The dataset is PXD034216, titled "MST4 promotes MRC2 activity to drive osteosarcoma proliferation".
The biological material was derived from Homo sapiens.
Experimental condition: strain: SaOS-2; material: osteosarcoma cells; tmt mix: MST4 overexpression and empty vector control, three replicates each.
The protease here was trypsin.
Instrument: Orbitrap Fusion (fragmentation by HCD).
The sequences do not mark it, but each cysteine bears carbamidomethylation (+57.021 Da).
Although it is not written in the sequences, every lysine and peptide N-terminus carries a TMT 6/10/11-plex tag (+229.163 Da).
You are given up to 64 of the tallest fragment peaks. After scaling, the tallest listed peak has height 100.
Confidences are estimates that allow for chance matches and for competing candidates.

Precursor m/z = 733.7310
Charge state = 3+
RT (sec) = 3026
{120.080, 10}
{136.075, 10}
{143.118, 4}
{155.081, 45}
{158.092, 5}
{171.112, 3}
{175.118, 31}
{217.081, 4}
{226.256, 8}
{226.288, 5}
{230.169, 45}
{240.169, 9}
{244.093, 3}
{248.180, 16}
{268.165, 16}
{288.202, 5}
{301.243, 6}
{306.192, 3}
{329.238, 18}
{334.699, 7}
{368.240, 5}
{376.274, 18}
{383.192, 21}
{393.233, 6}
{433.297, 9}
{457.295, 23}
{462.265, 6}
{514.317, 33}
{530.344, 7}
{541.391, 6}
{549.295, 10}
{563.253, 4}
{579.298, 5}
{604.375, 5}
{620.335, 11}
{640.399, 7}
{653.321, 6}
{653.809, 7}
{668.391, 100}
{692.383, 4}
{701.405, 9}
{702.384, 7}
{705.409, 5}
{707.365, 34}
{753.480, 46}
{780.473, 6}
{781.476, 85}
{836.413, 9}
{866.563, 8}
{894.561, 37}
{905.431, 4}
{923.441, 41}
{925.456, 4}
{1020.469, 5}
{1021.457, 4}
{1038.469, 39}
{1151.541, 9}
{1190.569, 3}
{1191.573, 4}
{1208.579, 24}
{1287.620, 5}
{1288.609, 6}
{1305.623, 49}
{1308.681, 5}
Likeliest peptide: VQGPGILPGLDSESASSSIR [99%]
Theoretical neutral mass: 2198.1746 Da; From protein: Proton-activated chloride channel (PACC1, Q9H813); Position in protein: 37-56; Observed mass: 2198.171 Da; Order not shown by the fragments: P4-G5
Annotation: 668.391: b5, 781.476: b6, 1305.623: y13, 753.480: a6, 230.169: tag ion, 155.081: int. GP, 923.441: y9, 1038.469: y10, 894.561: b7, 707.365: y7, 514.317: b3, 175.118: y1, 1208.579: y12, 457.295: b2, 383.192: int. PGLD, 329.238: b1, 268.165: int. PGI, 620.335: y6, 549.295: y5, 836.413: y8, 1151.541: y11, 866.563: a7, 640.399: a5, 301.243: a1, 462.265: y4, 1288.609: y13-NH3, 653.321: y13²⁺, 288.202: y2, 158.092: y1-NH3, 1287.620: y13-H2O, 143.118: int. GI-CO, 1191.573: y12-H2O 13C, 905.431: y9-H2O, 217.081: int. SE, 1190.569: y12-H2O, 171.112: int. GI